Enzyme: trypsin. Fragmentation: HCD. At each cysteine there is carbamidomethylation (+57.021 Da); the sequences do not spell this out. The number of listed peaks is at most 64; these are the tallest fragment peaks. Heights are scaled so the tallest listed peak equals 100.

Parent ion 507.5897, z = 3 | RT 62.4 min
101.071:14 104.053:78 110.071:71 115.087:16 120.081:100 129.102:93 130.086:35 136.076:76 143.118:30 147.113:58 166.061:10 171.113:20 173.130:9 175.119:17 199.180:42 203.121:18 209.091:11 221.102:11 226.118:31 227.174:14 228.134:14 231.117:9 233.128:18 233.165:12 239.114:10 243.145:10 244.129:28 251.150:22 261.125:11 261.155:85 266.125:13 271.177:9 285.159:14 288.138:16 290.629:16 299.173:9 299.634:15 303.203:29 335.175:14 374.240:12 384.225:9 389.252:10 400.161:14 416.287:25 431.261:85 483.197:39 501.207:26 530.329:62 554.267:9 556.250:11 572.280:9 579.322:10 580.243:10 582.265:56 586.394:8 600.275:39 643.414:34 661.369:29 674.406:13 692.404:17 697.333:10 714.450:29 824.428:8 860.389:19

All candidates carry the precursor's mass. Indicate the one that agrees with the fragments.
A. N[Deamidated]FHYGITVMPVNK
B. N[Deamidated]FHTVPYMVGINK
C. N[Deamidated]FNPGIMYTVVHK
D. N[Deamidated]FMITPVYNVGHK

B fits best. Matching the b and y ions to the spectrum gives 3 for A, 12 for B, 1 for C and 1 for D.

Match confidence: secure, 99%
Fragment annotation: 147.11 y1+, 261.16 y2+, 374.24 y3+, 431.26 y4+, 530.33 y5+, 661.37 y6+, 824.43 y7+, 400.16 b3+, 501.21 b4+, 600.28 b5+, 697.33 b6+, 860.39 b7+, 129.10 y1-H2O+, 130.09 y1-NH3+, 243.15 y2-H2O+, 244.13 y2-NH3+, 483.20 b4-H2O+, 582.27 b5-H2O+, 572.28 a5+, 143.12 int(GI-CO), 171.11 int(GI), 203.12 int(MV-CO), 221.10 int(HT-H2O), 228.13 int(IN), 231.12 int(MV), 233.13 int(PY-CO), 239.11 int(HT), 261.13 int(PY), 288.14 int(MVG), 384.23 int(VGIN), 104.05 M immonium, 110.07 H immonium, 120.08 F immonium, 136.08 Y immonium